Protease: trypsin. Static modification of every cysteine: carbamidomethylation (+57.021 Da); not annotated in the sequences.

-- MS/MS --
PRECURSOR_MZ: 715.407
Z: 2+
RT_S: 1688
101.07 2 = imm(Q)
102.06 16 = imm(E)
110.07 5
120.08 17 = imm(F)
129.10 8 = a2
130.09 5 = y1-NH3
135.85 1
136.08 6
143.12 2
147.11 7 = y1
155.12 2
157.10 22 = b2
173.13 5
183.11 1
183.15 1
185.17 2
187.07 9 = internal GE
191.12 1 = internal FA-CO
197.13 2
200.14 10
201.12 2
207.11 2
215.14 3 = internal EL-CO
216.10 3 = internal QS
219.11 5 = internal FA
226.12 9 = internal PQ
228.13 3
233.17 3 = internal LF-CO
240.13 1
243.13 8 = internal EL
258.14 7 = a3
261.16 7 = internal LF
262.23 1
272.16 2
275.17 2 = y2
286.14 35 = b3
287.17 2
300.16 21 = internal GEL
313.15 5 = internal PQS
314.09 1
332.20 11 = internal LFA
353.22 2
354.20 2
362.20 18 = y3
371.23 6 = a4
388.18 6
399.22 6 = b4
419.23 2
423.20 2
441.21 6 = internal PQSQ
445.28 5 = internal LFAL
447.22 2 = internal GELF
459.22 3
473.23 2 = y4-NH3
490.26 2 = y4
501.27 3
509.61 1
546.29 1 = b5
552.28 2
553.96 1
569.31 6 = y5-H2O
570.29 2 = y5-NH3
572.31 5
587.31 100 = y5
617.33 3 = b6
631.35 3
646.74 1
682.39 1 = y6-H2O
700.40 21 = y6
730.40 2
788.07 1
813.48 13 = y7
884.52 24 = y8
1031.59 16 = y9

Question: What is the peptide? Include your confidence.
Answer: VGELFALIPQSQK [confident]